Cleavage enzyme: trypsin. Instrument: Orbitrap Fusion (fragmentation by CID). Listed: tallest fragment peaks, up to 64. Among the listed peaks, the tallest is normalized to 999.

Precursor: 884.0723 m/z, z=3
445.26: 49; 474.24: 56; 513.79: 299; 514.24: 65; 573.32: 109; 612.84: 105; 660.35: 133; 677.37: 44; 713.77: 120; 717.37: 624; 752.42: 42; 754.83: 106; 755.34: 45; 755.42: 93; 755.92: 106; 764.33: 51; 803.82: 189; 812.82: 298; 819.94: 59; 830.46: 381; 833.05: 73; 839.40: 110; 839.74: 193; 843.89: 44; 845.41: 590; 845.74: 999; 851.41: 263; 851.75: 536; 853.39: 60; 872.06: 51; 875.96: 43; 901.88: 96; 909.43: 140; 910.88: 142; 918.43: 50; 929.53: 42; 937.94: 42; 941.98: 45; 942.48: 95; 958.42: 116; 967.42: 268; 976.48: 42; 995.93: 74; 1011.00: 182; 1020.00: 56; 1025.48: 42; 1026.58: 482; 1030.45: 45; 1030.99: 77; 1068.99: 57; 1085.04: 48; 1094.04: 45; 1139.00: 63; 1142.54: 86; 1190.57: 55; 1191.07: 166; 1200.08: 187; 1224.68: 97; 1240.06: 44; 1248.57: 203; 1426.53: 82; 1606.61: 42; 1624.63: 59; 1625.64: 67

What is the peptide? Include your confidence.
GPPDFSS(+79.97)DEEREPTPVLGSGAAAAGR 95%

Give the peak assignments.
445.26: y5, 513.79: y12++, 514.24: b5, 573.32: y7, 612.84: y14++, 660.35: y8, 677.37: y15++, 713.77: b12++, 717.37: y9, 755.42: y16++, 755.92: y16++ isotope, 803.82: b14-H2O++, 812.82: b14++, 819.94: y17++, 830.46: y10, 851.41: parent-H3PO4+++, 851.75: parent-H3PO4+++ isotope, 901.88: b16-H2O++, 910.88: b16++, 918.43: b17-H3PO4++, 929.53: y11, 941.98: y19++, 942.48: y19++ isotope, 958.42: b17-H2O++, 967.42: b17++, 976.48: y20-H3PO4++, 995.93: b18++, 1020.00: y21-H3PO4++, 1025.48: y20++, 1026.58: y12, 1030.45: b19-H2O++, 1068.99: y21++, 1139.00: b22++, 1142.54: y22++, 1224.68: y14, 1240.06: y24-NH3++, 1248.57: y24++, 1426.53: b12, 1606.61: b14-H2O, 1624.63: b14, 1625.64: b14 isotope

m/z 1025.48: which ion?
The ion y20++ gives the peak at m/z 1025.48; it corresponds to the last 20 residues (SDEEREPTPVLGSGAAAAGR), charge 2+.

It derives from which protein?
Lamina-associated polypeptide 2, isoform alpha (TMPO, P42166), residues 61 to 86.

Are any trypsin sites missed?
1 skipped, after R11.

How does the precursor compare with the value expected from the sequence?
The deviation from the calculated m/z of 884.0642 is +9.1 ppm.